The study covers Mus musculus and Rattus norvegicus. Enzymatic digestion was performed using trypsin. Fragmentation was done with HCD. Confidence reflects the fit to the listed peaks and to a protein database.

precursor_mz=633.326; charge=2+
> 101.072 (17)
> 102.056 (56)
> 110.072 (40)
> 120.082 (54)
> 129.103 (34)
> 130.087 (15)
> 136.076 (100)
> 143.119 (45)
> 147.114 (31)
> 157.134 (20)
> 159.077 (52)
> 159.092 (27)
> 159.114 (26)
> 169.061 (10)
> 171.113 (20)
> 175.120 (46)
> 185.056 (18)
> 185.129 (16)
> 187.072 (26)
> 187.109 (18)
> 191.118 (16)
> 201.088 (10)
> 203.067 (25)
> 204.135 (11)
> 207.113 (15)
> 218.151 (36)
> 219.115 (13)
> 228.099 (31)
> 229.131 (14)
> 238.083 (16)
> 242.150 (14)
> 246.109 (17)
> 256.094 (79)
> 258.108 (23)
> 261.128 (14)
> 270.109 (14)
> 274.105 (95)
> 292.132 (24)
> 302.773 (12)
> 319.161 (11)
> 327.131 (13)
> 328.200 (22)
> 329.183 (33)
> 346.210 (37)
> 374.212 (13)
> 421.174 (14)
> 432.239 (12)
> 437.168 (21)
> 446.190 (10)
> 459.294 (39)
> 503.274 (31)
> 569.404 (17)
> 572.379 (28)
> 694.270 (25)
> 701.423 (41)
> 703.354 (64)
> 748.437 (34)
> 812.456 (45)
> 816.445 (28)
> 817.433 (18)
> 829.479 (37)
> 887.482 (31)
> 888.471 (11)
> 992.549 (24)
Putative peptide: (fo)-SSAYQELLQAK
Posterior probability: 85%
Modified residues: formylation on the N-terminus
Molecular formula: C55H88N14O20
Monoisotopic mass: 1264.6299 Da
Bonds covered: 9 of 10
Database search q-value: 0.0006
Observed mass: 1264.637 Da
Order not fixed by the main ion series: S1-S2
Assignments: 101.072 imm(Q), 102.056 imm(E), 129.103 y1-18, 130.087 y1-17, 136.076 imm(Y), 147.114 y1, 159.077 internal-SA, 185.056 b2-18, 203.067 b2, 218.151 y2, 242.150 internal-LQ, 246.109 a3, 256.094 b3-18, 258.108 internal-QE, 274.105 b3, 292.132 internal-YQ, 328.200 y3-18, 329.183 y3-17, 346.210 y3, 421.174 internal-YQE, 437.168 b4, 459.294 y4, 572.379 y5, 694.270 b6, 701.423 y6, 812.456 y7-17, 829.479 y7, 992.549 y8